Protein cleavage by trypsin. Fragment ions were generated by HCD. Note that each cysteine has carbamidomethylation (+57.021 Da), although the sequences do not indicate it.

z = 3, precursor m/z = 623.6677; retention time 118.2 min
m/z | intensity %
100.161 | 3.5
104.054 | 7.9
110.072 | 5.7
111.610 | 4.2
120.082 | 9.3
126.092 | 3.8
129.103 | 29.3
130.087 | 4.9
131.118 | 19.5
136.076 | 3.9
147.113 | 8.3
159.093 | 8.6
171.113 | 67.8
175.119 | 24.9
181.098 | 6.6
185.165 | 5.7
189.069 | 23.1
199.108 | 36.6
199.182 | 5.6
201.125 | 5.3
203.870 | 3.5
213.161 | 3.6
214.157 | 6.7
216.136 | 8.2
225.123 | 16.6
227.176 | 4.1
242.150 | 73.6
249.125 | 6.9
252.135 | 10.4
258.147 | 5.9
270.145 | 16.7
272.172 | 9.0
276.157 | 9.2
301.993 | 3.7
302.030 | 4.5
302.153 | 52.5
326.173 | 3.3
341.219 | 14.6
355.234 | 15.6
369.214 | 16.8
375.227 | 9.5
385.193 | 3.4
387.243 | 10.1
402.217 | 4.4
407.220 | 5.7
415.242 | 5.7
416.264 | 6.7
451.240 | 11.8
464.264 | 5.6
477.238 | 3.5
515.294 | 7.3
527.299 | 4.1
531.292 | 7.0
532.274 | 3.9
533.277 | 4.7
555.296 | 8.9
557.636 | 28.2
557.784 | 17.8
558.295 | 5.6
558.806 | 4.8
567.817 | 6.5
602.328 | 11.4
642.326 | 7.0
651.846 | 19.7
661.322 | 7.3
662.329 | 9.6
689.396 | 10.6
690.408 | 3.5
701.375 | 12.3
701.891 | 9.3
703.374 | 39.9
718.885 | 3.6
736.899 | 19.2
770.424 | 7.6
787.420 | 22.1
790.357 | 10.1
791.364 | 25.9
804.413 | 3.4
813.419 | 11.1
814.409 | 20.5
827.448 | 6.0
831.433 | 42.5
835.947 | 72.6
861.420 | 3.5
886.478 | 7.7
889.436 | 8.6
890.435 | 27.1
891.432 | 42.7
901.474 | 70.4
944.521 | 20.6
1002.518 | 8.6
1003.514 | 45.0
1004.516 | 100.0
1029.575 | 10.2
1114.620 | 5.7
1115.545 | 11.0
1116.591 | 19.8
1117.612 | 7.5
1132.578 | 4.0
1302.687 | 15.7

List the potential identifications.
PTPTAVWSKPDSNLSLR
Posterior probability: 99%

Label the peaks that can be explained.
imm(W): 159.093
a2: 171.113
y1: 175.119
b2-H2O: 181.098
b2: 199.108
internal PTA-H2O: 252.135
internal PTA: 270.145
internal PTAV: 369.214
internal WSK: 402.217
y8++: 451.240
y9++: 515.294
internal PTAVW: 555.296
y15+++: 557.636
y10++: 558.806
internal PTAVWS: 642.326
y11++: 651.846
y6: 689.396
y12++: 701.375
y13++: 736.899
y14++: 787.420
y7: 804.413
y15-NH3++: 827.448
y15++: 835.947
y16++: 886.478
y8: 901.474
y9: 1029.575
y10: 1116.591
y11: 1302.687